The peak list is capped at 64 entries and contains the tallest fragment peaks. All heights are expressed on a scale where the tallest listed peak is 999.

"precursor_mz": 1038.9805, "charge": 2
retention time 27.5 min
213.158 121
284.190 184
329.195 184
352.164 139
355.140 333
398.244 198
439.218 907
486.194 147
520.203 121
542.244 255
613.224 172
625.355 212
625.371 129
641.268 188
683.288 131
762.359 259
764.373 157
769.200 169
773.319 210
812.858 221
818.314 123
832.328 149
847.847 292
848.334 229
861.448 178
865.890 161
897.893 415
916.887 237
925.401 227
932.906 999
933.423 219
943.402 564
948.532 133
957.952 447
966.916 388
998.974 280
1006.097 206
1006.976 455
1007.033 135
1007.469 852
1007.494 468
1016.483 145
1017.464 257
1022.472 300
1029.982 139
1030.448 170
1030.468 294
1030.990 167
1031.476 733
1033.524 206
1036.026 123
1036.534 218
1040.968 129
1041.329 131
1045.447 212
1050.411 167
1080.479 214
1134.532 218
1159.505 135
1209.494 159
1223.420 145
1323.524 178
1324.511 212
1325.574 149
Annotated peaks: 439.218 = y3+ +YEK | 683.288 = y5+ +ED | 943.402 = y7+ +LM(+15.99) | 1080.479 = y8+ +H | 1209.494 = y9+ +E | 847.847 = y13++ | 932.906 = y15++ +AV | 213.158 = b2+ +VL | 625.371 = b6+ | 1134.532 = b10+ | 762.359 = b13++ +LM(+15.99)E | 925.401 = y7-H2O+ | 1006.976 = precursor-CH4SO++ | 1029.982 = precursor-H2O++ | 1030.468 = precursor-NH3++ | 486.194 = internal NQEN | 1007.469 = precursor-CH4SO++ 13C
Likeliest peptide: VLAVNQENEHLM(+15.99)EDYEK (confidence 99%)
PTMs: oxidation on M12; Calculated monoisotopic mass: 2075.9470 Da; Mass error: -0.3 ppm; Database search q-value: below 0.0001; Protein match: Alpha-actinin-4 (ACTN4, O43707); Protein's organism: Homo sapiens; Measured neutral mass: 2075.946 Da; Stretches of unproven order: V1-L2, A3-V4, N5-Q6, E7-N8, L11-M12, Y15-K17

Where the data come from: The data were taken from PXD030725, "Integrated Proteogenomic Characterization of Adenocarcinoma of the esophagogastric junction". Biological source: Homo sapiens. Conditions of this sample: material: esophagogastric junction tissue. Protein digestion was performed with trypsin. The spectra were recorded on autoflex.